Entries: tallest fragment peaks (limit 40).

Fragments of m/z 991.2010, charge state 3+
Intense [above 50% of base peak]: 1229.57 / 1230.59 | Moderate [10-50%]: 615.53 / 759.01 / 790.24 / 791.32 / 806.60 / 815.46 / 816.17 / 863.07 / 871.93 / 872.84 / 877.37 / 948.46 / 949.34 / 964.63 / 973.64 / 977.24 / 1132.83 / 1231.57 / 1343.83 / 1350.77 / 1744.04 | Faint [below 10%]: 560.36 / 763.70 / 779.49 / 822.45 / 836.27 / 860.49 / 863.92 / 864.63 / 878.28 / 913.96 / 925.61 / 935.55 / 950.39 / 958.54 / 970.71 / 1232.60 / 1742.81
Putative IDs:
  FINTMTQKPVVEQLLPLAASDDEGVQK | 90%
Mods: none
Calculated mass: 2970.5372 Da
Error: +14.8 ppm
Explained intensity: 64%
Backbone bonds with an ion: 11 of 26
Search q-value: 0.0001
Measured neutral mass: 2970.581 Da
Residues the ladder does not order: F1-T6, P9-Q13, P16-L17, E23-K27
Identified fragments: {"560.36": "y5", "615.53": "y12++", "759.01": "b13++", "790.24": "y7", "791.32": "y7 13C", "806.60": "b14-H2O++", "815.46": "b14++", "836.27": "b7", "863.07": "b15-H2O++", "871.93": "b15++", "877.37": "y8", "878.28": "y8 13C", "948.46": "y9", "949.34": "y9 13C", "964.63": "b8", "977.24": "b17++", "1132.83": "y21++", "1229.57": "y12", "1230.59": "y12 13C", "1742.81": "b15"}

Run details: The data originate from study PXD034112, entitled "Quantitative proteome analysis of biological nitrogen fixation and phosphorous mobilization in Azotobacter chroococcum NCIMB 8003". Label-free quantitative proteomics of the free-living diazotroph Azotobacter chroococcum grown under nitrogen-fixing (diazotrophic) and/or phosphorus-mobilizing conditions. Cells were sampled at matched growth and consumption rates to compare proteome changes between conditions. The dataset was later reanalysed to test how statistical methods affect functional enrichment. Sample details: organism: Azotobacter chroococcum; strain: NCIMB 8003; material: cells. Peptides were generated by digestion with trypsin. Data were collected with CID fragmentation on Orbitrap Fusion. Expect fragment mass errors of up to 0.5 m/z.